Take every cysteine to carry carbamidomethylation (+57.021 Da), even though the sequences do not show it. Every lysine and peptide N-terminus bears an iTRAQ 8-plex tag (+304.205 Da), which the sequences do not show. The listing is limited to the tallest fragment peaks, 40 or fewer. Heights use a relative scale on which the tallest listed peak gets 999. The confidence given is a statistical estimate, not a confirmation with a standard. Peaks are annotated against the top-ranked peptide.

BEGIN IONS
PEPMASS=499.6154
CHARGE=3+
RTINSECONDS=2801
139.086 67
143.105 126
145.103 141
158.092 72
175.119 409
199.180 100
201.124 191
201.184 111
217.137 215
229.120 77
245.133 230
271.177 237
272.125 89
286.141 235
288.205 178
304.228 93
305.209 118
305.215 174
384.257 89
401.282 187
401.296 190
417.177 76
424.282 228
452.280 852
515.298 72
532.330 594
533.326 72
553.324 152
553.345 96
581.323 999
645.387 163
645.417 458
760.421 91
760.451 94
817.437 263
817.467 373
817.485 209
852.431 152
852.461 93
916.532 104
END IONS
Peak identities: 175.119 is y1 +R, 288.205 is y2 +I, 401.282 is y3 +L, 532.330 is y4 +M, 645.417 is y5 +I, 760.451 is y6 +D, 817.467 is y7 +G, 916.532 is y8 +V, 452.280 is b1 +F, 581.323 is b2 +E, 852.431 is b5 +VGD, 158.092 is y1-NH3, 271.177 is y2-NH3, 384.257 is y3-NH3, 515.298 is y4-NH3, 424.282 is a1, 553.324 is a2, 201.124 is int(EV-CO), 217.137 is int(IM-CO), 229.120 is int(EV), 245.133 is int(IM), 272.125 is int(VGD), 286.141 is int(EVG), 305.215 is intact tag
Best hit: FEVGDIMLIR
Confidence: almost certain
Modifications: only the fixed ones | Explained intensity: 76% | Cleavages seen: 9 of 9 | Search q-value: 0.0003 | Protein match: Purine nucleoside phosphorylase (PNP, A0ABI7XWD4) | Measured neutral mass: 1495.824 Da | Stretches of unproven order: none

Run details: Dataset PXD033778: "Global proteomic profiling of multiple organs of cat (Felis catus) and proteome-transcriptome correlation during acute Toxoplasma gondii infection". The sample was obtained from Felis catus. The sample: time: 7 days post-infection. enzyme=trypsin. Instrument: TripleTOF 5600.